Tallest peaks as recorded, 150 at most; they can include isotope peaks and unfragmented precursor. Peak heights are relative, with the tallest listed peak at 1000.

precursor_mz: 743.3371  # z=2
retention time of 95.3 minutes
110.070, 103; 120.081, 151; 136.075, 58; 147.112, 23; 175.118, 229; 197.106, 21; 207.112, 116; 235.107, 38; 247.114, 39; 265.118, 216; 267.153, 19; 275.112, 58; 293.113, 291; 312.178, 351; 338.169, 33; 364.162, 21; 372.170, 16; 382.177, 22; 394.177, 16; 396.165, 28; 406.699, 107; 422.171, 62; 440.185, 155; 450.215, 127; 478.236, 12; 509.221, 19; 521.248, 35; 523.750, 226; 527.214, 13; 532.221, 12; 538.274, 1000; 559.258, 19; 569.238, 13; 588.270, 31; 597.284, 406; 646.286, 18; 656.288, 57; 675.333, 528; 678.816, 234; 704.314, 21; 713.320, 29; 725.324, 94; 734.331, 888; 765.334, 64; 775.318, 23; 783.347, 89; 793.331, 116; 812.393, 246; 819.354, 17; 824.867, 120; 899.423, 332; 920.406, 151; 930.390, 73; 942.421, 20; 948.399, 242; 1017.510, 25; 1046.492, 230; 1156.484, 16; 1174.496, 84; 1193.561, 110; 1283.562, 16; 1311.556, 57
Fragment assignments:
175.12,y1
312.18,y2
538.27,y4
675.33,y5
338.17,y5^2
812.39,y6
406.70,y6^2
899.42,y7
450.22,y7^2
1046.49,y8
523.75,y8^2
1193.56,y9
597.28,y9^2
678.82,y10^2
293.11,b2
440.19,b3
948.40,b7
1174.50,b9
1311.56,b10
521.25,y4-17
422.17,b3-18
569.24,b4-18
793.33,b6-18
930.39,b7-18
1156.48,b9-18
265.12,a2
920.41,a7
1283.56,a10
734.33,prec-18^2
207.11,FS-28 internal
235.11,FS internal
364.16,HPE internal
372.17,FSH internal
382.18,FFS internal
110.07,immonium H
120.08,immonium F
136.08,immonium Y
Likeliest peptide: EYFFSHHPEHR - 99%
PTMs: none
Formula: C69H88N20O18
Theoretical neutral mass: 1484.6585 Da
Intensity explained: 89%
Bonds covered: 9 of 10
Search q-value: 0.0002
Precursor neutral mass: 1484.660 Da
Specificity: one end was not made by the enzyme

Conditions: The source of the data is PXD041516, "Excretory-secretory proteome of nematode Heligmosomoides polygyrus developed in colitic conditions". Source organism: Heligmosomoides polygyrus bakeri. The sample: material: excretory-secretory products; time: L4 stage (6 days post infection). Proteolytic enzyme: trypsin. What were the spectra measured on? LTQ Orbitrap Elite.